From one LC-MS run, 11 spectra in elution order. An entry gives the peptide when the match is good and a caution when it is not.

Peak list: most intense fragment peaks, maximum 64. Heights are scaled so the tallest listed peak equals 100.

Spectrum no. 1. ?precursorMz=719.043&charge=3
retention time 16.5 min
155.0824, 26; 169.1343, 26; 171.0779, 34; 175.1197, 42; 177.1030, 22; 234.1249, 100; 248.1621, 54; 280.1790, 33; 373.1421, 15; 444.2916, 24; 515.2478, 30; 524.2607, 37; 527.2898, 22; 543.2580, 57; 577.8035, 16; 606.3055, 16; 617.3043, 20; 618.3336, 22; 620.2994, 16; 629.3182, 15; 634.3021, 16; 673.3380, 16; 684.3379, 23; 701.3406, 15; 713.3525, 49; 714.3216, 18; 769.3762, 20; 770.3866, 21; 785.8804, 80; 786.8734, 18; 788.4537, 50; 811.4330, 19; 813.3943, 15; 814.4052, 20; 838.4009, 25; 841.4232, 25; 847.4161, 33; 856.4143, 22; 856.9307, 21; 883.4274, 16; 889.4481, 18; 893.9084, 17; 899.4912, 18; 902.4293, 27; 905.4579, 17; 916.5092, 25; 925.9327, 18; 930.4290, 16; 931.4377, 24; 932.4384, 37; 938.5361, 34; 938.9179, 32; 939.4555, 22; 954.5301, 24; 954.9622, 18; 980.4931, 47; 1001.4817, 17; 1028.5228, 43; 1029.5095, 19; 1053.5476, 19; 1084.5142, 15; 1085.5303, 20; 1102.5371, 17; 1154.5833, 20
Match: HK(+14.02)VYAC(+57.02)EVTHQGLSSPVTK (0.80); alternatively HKVYAC(+57.02)E(+14.02)VTHQGLSSPVTK (0.05)
Peaks accounted for under the best match: y2 (248.1621); y6 (618.3336); y8 (788.4537); y9 (916.5092); y10(2+) (527.2898); y11(2+) (577.8035); b2 (280.1790); b7 (902.4293); b8 (1001.4817); b9 (1102.5371); b10(2+) (620.2994); b11(2+) (684.3379); b13(2+) (769.3762); b15(2+) (856.4143); y9-NH3 (899.4912); b9-H2O (1084.5142); b9-NH3(2+) (543.2580); b15-H2O(2+) (847.4161); p-NH3(3+) (713.3525)

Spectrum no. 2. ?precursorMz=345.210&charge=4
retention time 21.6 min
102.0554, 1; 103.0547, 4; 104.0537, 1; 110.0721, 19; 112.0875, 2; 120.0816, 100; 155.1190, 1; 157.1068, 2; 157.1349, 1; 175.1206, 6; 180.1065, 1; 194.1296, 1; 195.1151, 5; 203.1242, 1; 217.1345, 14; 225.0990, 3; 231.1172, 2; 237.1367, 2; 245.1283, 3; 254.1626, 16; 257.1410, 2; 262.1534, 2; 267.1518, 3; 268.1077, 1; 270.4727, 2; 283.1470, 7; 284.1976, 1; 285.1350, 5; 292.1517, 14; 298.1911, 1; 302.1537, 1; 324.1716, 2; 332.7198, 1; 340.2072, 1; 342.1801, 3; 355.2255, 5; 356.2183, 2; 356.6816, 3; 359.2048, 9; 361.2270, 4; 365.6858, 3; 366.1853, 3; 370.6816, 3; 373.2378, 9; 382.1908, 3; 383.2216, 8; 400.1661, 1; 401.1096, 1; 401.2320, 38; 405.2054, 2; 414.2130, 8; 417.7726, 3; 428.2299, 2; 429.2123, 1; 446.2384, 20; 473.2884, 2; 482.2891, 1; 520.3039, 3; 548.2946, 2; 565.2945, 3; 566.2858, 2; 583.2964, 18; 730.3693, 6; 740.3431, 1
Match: VMALELGPHK(+14.02)IR (0.35)
Peaks accounted for: y1 (175.1206); y5(2+) (332.7198); y6(2+) (361.2270); y7(2+) (417.7726); y8(2+) (482.2891); b2 (231.1172); b3 (302.1537); y8-H2O(2+) (473.2884); a2 (203.1242); imm E (102.0554); imm M (104.0537); imm H (110.0721); imm R-NH3 (112.0875)

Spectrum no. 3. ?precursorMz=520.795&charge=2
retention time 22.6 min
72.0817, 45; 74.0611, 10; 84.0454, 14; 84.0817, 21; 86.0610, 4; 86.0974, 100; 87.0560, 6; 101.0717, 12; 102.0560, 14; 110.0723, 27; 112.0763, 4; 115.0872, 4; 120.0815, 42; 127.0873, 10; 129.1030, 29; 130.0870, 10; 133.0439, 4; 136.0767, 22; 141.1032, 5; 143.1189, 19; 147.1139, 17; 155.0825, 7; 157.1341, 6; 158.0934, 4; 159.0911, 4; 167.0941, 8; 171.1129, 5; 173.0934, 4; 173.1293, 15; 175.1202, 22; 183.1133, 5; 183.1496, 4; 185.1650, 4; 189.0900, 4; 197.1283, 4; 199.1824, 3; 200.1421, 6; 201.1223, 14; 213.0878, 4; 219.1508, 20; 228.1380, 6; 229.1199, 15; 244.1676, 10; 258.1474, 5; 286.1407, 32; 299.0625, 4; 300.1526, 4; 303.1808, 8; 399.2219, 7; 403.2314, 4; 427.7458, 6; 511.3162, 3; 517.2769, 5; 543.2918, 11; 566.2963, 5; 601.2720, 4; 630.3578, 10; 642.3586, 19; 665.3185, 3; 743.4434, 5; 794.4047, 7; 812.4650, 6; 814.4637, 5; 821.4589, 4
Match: (+27.99)-TVGIVGNQPK (0.85)
Bonds covered: 6 of 9
Peaks accounted for: y1 (147.1139); y2 (244.1676); y5 (543.2918); y6 (642.3586); y8 (812.4650); b2 (229.1199); b3 (286.1407); b4 (399.2219); y1-H2O (129.1030); y1-NH3 (130.0870); a1 (102.0560); a2 (201.1223); a3 (258.1474); internal-GI-CO (143.1189); internal-GI (171.1129); imm V (72.0817); imm T (74.0611); imm Q-NH3 (84.0454); imm K-NH3 (84.0817); imm L/I (86.0974); imm N (87.0560); imm Q (101.0717)

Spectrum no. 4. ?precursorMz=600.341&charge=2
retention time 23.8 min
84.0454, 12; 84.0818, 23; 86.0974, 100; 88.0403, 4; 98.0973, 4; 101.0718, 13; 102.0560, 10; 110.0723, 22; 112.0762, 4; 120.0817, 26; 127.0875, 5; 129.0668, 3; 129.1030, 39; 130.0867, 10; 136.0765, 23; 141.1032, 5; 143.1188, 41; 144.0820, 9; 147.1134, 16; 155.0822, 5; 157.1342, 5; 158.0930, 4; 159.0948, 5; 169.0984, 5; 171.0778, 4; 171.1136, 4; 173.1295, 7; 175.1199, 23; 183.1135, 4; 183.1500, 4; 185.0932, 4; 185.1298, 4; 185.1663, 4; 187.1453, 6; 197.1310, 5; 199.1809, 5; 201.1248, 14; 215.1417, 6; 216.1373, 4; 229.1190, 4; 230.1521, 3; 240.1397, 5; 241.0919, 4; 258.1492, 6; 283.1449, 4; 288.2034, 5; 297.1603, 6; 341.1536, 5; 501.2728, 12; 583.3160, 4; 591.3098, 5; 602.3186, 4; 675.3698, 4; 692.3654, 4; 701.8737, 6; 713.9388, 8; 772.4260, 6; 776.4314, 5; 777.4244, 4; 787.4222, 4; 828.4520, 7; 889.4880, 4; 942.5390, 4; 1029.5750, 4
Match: (+57.02)-ISGLGLTPEQK (0.70)
Peaks accounted for: y1 (147.1134); y4 (501.2728); y5 (602.3186); y7 (772.4260); y9 (942.5390); y10 (1029.5750); b1 (171.1136); b2 (258.1492); y1-H2O (129.1030); y1-NH3 (130.0867); b2-H2O (240.1397); b3-H2O (297.1603); a1 (143.1188); a2 (230.1521); imm E-H2O (84.0454); imm K-NH3 (84.0818); imm L/I (86.0974); imm Q (101.0718); imm E (102.0560)

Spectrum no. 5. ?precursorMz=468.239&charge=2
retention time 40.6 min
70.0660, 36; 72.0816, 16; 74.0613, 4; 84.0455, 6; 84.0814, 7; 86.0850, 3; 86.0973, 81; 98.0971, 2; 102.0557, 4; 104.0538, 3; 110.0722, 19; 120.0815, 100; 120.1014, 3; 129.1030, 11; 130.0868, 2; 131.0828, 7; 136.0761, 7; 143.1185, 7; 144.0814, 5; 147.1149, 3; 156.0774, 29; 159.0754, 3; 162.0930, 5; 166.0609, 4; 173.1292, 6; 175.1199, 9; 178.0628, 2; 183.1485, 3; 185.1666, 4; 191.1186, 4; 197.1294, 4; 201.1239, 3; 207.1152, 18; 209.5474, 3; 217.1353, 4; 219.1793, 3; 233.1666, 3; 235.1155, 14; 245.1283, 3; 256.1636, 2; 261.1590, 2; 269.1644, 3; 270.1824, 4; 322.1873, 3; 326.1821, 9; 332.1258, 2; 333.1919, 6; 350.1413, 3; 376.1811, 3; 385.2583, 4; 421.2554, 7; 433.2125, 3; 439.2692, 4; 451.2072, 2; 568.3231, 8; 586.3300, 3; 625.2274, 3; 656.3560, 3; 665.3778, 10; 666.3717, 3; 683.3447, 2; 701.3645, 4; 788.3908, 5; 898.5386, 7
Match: FSDFLGLH (0.95)
Bonds covered: 7 of 7
Peaks accounted for: y1 (156.0774); y2 (269.1644); y3 (326.1821); y4 (439.2692); y5 (586.3300); y6 (701.3645); y7 (788.3908); b3 (350.1413); y4-H2O (421.2554); y6-H2O (683.3447); b3-H2O (332.1258); a2 (207.1152); internal-FL-CO (233.1666); internal-FL (261.1590); internal-DFLG (433.2125); imm L/I (86.0973); imm H (110.0722); imm F (120.0815)

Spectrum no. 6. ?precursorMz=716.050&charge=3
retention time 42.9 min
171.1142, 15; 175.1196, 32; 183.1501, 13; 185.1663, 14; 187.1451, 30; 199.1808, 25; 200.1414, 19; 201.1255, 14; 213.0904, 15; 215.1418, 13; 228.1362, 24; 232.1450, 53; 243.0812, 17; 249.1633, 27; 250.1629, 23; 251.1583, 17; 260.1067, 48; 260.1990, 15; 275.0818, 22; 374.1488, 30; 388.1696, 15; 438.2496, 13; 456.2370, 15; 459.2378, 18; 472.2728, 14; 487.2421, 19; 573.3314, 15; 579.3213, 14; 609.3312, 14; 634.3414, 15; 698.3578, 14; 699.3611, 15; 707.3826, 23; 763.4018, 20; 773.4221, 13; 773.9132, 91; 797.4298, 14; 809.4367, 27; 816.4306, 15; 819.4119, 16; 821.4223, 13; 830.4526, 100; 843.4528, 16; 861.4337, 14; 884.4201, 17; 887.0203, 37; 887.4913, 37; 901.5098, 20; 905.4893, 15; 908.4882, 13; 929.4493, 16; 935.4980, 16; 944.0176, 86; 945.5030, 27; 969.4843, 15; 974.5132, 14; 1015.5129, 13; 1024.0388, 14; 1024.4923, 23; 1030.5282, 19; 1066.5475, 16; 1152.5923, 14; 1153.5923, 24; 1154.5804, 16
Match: VC(+57.02)NLIDSGTK(+14.02)E(+14.02)GASILLDGR (0.20); alternatively VC(+57.02)NLID(+14.02)SGTK(+14.02)EGASILLDGR (0.15); alternatively VC(+57.02)NLID(+14.02)SGTKE(+14.02)GASILLDGR (0.05)
Peaks accounted for under the best match: y1 (175.1196); y2 (232.1450); y5 (573.3314); y9 (901.5098); y15(2+) (773.9132); y16(2+) (830.4526); y18(2+) (944.0176); y19(2+) (1024.0388); b2 (260.1067); b3 (374.1488); b4 (487.2421); y14-H2O(2+) (707.3826); y18-NH3(2+) (935.4980); y19-NH3(2+) (1015.5129); a4 (459.2378); internal-C(+57.02)NL (388.1696)

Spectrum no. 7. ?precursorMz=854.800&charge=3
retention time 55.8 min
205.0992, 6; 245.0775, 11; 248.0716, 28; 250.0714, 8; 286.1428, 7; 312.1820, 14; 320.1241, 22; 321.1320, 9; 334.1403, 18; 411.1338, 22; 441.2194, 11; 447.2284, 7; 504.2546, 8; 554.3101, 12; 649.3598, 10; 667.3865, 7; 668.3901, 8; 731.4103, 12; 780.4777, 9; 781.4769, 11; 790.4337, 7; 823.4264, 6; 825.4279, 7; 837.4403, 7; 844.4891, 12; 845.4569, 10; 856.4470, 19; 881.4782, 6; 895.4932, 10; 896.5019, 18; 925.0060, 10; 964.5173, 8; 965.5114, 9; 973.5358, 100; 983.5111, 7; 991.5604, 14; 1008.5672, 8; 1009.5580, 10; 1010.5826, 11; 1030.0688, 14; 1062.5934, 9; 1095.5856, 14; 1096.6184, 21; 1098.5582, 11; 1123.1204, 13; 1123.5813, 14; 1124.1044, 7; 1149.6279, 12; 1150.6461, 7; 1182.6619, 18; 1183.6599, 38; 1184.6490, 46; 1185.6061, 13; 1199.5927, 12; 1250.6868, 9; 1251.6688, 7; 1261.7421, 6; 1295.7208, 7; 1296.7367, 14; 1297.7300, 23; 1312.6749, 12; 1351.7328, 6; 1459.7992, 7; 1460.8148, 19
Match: AVFGELPSGGGTVEK(+14.02)FQLQSDLLR (0.35)
Peaks accounted for: y6 (731.4103); y7 (844.4891); y10 (1261.7421); y16(2+) (881.4782); y17(2+) (925.0060); y18(2+) (973.5358); y19(2+) (1030.0688); y21(2+) (1123.1204); b5 (504.2546); y18-H2O(2+) (964.5173); b23-H2O(2+) (1185.6061); internal-FGE (334.1403); internal-FGEL (447.2284)

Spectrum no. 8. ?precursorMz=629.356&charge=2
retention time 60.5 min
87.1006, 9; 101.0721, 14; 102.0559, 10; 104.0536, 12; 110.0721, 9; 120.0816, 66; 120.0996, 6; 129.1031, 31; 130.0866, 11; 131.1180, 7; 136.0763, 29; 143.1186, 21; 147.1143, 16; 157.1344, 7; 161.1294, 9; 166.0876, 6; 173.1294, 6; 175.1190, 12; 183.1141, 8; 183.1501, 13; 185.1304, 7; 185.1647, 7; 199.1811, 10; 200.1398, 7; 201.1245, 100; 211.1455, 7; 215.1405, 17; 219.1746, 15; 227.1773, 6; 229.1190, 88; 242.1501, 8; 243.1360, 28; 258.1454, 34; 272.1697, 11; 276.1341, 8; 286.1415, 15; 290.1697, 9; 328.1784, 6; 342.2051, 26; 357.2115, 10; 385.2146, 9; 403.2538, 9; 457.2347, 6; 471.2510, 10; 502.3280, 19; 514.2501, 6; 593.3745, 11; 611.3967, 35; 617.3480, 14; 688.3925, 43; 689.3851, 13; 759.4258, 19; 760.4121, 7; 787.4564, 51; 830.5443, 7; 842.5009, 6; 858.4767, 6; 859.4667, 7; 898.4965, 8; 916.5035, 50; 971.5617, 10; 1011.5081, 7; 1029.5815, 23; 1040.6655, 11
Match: DLLEVADVLE(+14.02)K (0.80)
Peaks accounted for: y1 (147.1143); y2 (290.1697); y3 (403.2538); y4 (502.3280); y5 (617.3480); y6 (688.3925); y7 (787.4564); y8 (916.5035); y9 (1029.5815); b2 (229.1190); b3 (342.2051); b4 (471.2510); y1-H2O (129.1031); y1-NH3 (130.0866); y8-H2O (898.4965); a2 (201.1245); internal-LL-CO (199.1811); internal-LE-CO (215.1405); internal-LL (227.1773); internal-LE (243.1360); internal-VAD (286.1415); imm E (102.0559)

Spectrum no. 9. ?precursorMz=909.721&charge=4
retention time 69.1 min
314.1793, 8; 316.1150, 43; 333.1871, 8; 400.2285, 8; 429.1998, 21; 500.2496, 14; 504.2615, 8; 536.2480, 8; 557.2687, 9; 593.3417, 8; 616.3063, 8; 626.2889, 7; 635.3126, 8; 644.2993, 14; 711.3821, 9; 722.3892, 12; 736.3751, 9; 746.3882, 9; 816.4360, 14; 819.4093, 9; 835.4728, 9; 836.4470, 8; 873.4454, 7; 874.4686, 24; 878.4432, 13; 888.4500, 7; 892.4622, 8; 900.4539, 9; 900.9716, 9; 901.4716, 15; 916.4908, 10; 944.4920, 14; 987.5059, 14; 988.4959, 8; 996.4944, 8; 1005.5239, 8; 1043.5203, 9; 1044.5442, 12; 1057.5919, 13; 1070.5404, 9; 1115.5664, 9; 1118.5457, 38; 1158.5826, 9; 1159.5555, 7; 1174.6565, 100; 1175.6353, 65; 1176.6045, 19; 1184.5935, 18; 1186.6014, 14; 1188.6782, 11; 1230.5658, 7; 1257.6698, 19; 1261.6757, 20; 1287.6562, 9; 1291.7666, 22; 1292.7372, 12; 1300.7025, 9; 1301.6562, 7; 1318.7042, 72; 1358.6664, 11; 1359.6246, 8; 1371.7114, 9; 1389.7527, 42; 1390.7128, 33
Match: no reliable match

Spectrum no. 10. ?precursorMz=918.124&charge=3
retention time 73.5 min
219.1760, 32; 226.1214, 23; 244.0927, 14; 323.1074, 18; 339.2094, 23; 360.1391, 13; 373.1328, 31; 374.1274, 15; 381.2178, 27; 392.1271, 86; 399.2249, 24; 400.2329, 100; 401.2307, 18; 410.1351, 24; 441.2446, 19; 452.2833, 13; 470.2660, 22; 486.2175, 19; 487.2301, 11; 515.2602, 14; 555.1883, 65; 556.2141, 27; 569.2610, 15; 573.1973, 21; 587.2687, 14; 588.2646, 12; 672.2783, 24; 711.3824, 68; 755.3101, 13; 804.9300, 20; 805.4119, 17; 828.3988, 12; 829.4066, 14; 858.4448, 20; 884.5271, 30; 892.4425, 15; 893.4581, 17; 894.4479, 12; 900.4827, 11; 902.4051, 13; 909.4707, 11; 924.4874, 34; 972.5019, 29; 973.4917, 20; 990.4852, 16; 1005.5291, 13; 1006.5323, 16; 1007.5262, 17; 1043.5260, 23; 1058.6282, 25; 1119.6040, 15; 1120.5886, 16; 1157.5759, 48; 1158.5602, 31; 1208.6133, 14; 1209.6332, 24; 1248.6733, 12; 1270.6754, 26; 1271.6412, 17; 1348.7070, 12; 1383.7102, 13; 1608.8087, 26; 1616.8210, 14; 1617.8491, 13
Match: (+27.99)-MYSYVTEELPQLINANFPVDPQR (0.90)
Bonds covered: 13 of 22
Peaks accounted for: y3 (400.2329); y4 (515.2602); y6 (711.3824); y7 (858.4448); y8 (972.5019); y9 (1043.5260); y10 (1157.5759); y11 (1270.6754); y14(2+) (804.9300); b2 (323.1074); b3 (410.1351); b4 (573.1973); b5 (672.2783); b3-H2O (392.1271); b4-H2O (555.1883); b6-H2O (755.3101); internal-PQ (226.1214); internal-TEE (360.1391)

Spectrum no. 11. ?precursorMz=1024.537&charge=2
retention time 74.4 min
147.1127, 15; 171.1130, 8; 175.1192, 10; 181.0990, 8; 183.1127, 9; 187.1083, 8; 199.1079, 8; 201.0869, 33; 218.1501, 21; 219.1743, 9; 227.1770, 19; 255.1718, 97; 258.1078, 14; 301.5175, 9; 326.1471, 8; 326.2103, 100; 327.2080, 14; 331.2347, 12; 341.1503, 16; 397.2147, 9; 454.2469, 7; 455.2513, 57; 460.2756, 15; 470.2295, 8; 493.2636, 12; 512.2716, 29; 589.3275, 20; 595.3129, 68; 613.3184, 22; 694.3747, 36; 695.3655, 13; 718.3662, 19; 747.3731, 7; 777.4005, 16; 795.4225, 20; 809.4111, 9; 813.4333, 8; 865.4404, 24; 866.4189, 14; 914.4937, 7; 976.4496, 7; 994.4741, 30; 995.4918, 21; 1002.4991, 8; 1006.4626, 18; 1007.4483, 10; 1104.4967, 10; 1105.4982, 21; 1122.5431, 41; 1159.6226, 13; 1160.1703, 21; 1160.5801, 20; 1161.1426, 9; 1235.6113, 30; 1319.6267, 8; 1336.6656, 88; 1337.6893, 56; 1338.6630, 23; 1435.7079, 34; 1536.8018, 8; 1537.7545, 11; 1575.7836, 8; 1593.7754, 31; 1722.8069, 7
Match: (+27.99)-LIAEGTVTLQEFEEEIAK (0.90)
Bonds covered: 16 of 17
Peaks accounted for: y1 (147.1127); y2 (218.1501); y3 (331.2347); y4 (460.2756); y5 (589.3275); y6 (718.3662); y7 (865.4404); y8 (994.4741); y9 (1122.5431); y10 (1235.6113); y11 (1336.6656); y12 (1435.7079); y13 (1536.8018); y14 (1593.7754); b2 (255.1718); b3 (326.2103); b4 (455.2513); b5 (512.2716); b6 (613.3184); b8 (813.4333); y8-H2O (976.4496); y9-NH3 (1105.4982); y11-NH3 (1319.6267); y14-H2O (1575.7836); b6-H2O (595.3129); b7-H2O (694.3747); b8-H2O (795.4225); a2 (227.1770); internal-AE (201.0869); internal-QE (258.1078)

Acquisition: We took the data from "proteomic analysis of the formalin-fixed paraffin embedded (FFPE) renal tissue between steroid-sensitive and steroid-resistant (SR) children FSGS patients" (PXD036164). Organism(s): Homo sapiens. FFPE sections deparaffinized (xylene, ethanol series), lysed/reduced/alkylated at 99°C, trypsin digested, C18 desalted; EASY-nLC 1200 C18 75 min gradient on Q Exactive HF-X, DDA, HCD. Sample details: material: kidney biopsy, formalin-fixed paraffin-embedded; clinical group: focal segmental glomerulosclerosis (children). The proteins had been digested by trypsin. Frag. method: HCD.